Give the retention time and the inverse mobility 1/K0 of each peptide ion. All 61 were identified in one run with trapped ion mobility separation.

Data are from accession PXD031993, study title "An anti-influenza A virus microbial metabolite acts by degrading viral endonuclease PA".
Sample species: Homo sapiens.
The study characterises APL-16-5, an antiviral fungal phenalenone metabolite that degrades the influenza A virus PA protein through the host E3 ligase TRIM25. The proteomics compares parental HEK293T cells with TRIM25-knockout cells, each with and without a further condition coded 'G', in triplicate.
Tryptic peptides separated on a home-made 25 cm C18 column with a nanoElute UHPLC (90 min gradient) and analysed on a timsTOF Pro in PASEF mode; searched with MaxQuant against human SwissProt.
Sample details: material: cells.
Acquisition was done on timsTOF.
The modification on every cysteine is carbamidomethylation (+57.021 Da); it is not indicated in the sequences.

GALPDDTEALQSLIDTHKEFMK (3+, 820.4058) RT 70.9 min; 1/K0 = 1.069
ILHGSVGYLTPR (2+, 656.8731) RT 31.8 min; 1/K0 = 0.999
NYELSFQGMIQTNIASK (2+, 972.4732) RT 71.4 min; 1/K0 = 1.187
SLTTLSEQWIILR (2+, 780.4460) RT 80.4 min; 1/K0 = 1.067
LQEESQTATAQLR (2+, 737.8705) RT 18.9 min; 1/K0 = 1.014
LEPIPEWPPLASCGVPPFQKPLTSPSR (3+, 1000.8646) RT 80.5 min; 1/K0 = 1.054
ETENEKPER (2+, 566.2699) RT 6.3 min; 1/K0 = 0.870
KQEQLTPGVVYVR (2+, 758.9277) RT 33.5 min; 1/K0 = 1.037
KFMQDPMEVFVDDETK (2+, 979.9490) RT 64.6 min; 1/K0 = 1.164
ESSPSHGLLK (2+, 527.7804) RT 12.0 min; 1/K0 = 0.882
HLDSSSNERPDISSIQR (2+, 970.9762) RT 19.9 min; 1/K0 = 1.133
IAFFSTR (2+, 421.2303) RT 45.5 min; 1/K0 = 0.770
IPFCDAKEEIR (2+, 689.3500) RT 30.2 min; 1/K0 = 1.017
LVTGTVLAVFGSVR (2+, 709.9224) RT 78.9 min; 1/K0 = 1.007
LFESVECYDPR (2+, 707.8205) RT 45.5 min; 1/K0 = 1.007
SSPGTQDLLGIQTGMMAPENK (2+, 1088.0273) RT 62.4 min; 1/K0 = 1.234
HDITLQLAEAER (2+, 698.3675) RT 37.4 min; 1/K0 = 1.003
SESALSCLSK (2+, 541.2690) RT 24.4 min; 1/K0 = 0.867
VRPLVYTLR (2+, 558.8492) RT 34.7 min; 1/K0 = 0.918
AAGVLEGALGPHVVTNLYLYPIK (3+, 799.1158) RT 78.8 min; 1/K0 = 0.965
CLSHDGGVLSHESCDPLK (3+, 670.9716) RT 26.9 min; 1/K0 = 0.960
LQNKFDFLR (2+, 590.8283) RT 42.9 min; 1/K0 = 0.944
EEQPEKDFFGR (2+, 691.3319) RT 29.5 min; 1/K0 = 0.981
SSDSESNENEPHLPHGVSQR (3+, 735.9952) RT 16.3 min; 1/K0 = 0.880
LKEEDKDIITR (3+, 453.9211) RT 12.3 min; 1/K0 = 0.777
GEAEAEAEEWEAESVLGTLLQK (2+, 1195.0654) RT 87.2 min; 1/K0 = 1.279
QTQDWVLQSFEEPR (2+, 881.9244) RT 65.9 min; 1/K0 = 1.100
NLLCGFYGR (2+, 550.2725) RT 52.0 min; 1/K0 = 0.895
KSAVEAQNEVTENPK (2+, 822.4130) RT 9.6 min; 1/K0 = 1.066
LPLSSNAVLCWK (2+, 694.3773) RT 63.7 min; 1/K0 = 1.012
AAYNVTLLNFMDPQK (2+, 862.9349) RT 80.2 min; 1/K0 = 1.106
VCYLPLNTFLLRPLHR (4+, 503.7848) RT 76.0 min; 1/K0 = 0.802
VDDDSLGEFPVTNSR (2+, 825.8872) RT 45.9 min; 1/K0 = 1.051
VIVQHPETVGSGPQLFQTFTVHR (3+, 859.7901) RT 57.4 min; 1/K0 = 1.095
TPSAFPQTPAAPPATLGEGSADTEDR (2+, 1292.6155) RT 50.8 min; 1/K0 = 1.326
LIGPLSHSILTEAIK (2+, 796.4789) RT 63.7 min; 1/K0 = 1.084
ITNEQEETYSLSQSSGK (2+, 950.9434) RT 23.6 min; 1/K0 = 1.118
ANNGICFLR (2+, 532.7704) RT 42.1 min; 1/K0 = 0.862
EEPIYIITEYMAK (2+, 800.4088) RT 82.0 min; 1/K0 = 1.070
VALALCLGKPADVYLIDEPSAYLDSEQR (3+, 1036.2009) RT 80.7 min; 1/K0 = 1.062
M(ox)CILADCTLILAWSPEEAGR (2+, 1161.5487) RT 83.4 min; 1/K0 = 1.269
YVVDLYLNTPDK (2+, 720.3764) RT 57.6 min; 1/K0 = 0.993
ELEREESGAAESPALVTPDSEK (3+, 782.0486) RT 30.3 min; 1/K0 = 1.047
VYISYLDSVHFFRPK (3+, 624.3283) RT 63.9 min; 1/K0 = 0.880
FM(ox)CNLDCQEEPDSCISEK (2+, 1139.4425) RT 33.3 min; 1/K0 = 1.219
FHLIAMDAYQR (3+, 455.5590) RT 48.3 min; 1/K0 = 0.762
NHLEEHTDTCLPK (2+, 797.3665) RT 12.0 min; 1/K0 = 1.058
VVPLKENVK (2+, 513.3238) RT 13.3 min; 1/K0 = 0.870
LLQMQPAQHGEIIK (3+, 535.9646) RT 34.9 min; 1/K0 = 0.882
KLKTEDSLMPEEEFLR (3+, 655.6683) RT 48.3 min; 1/K0 = 0.875
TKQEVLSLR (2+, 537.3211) RT 20.3 min; 1/K0 = 0.895
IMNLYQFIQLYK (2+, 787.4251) RT 87.1 min; 1/K0 = 1.069
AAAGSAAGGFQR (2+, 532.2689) RT 11.4 min; 1/K0 = 0.849
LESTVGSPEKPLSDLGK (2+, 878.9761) RT 34.9 min; 1/K0 = 1.117
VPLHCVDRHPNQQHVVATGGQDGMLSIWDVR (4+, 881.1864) RT 48.8 min; 1/K0 = 1.112
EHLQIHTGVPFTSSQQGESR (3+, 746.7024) RT 33.2 min; 1/K0 = 0.900
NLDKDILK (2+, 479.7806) RT 21.9 min; 1/K0 = 0.842
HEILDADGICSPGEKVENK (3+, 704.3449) RT 30.4 min; 1/K0 = 0.890
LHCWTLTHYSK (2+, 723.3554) RT 23.9 min; 1/K0 = 1.034
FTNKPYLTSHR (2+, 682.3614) RT 11.2 min; 1/K0 = 0.985
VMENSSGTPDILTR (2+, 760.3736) RT 36.9 min; 1/K0 = 1.022